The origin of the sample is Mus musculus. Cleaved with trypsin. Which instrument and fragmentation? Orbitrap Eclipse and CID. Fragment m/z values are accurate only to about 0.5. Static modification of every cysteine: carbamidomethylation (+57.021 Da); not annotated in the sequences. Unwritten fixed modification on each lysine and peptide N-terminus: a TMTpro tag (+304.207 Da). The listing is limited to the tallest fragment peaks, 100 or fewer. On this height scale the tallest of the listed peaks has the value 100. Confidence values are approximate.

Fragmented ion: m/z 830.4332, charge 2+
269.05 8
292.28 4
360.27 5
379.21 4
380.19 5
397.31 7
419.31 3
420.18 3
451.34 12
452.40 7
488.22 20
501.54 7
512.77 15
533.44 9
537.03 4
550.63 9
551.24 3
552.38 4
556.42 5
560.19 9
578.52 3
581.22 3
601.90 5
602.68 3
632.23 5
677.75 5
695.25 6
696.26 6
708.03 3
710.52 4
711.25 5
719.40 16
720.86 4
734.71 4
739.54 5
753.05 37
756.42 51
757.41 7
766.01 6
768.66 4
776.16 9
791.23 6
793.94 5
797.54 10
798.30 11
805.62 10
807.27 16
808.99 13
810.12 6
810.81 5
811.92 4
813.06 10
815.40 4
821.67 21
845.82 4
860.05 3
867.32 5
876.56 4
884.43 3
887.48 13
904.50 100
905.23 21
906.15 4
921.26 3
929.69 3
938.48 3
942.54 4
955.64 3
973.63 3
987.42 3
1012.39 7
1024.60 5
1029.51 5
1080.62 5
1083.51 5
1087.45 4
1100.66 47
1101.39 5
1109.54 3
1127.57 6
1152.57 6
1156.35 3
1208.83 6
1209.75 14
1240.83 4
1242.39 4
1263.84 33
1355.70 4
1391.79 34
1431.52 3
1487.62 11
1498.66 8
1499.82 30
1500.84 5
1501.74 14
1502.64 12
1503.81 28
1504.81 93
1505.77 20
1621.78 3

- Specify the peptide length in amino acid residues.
  The peptide is 11 residues long.

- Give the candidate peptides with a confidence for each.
  NNWGQPVYQLH (99%)

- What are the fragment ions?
  397.31,y3 +QLH
560.19,y4 +Y
756.42,y6 +PV
884.43,y7 +Q
1127.57,y9 +WG
419.31,b1 +N
533.44,b2 +N
719.40,b3 +W
904.50,b5 +GQ
1100.66,b7 +PV
1263.84,b8 +Y
1391.79,b9 +Q
1504.81,b10 +L
380.19,y3-17
887.48,b5-17
1083.51,b7-17
821.67,precursor-18(2+)
757.41,y6 13C
1505.77,b10 13C

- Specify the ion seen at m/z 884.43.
  Assignment for m/z 884.43: y7, i.e. the last 7 residues (QPVYQLH), charge 1+.